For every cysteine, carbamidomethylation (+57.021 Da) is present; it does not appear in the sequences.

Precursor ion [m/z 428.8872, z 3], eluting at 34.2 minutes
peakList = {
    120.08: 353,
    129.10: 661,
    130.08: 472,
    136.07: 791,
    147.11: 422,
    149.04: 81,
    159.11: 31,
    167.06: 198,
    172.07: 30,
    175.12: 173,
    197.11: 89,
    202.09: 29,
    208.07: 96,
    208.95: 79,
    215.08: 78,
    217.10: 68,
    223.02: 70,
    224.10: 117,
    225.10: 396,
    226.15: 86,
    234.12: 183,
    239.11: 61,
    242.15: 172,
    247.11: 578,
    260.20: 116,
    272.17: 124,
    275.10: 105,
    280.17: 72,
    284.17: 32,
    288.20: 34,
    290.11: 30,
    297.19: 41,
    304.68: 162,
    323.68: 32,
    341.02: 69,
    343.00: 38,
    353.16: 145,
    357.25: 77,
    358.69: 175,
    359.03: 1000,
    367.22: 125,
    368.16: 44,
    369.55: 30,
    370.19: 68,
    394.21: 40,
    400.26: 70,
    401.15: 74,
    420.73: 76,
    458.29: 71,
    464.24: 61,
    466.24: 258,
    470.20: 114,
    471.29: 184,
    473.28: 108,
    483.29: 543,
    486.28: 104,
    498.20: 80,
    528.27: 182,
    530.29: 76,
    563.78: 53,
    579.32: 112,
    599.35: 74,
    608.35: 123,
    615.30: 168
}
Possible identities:
  SHQLIHAAS(+79.97)LK: near certain, 99%
PTMs: phosphorylation on S9
Formula: C53H90N17O18P
Theoretical neutral mass: 1283.6387 Da
Mass error: +0.8 ppm
Explained intensity: 29%
Backbone bonds with an ion: 8 of 10
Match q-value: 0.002
Precursor neutral mass: 1283.640 Da
Matched peaks:
y1	147.11
y2	260.20
b2	225.10
b3	353.16
b4	466.24
b5	579.32
b6^2	358.69
b7^2	394.21
y1-H2O	129.10
y4-H3PO4	400.26
y5-H3PO4	471.29
y6-H3PO4	608.35
y6-H3PO4^2	304.68
b8-H2O^2	420.73
b9-H3PO4^2	464.24

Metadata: Sample organism: Homo sapiens. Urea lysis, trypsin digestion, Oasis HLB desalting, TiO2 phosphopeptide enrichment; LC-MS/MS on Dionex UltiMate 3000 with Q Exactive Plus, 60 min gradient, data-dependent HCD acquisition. The sample: material: cancer cell line. Proteolysis: trypsin. Spectra were acquired on Q Exactive Plus.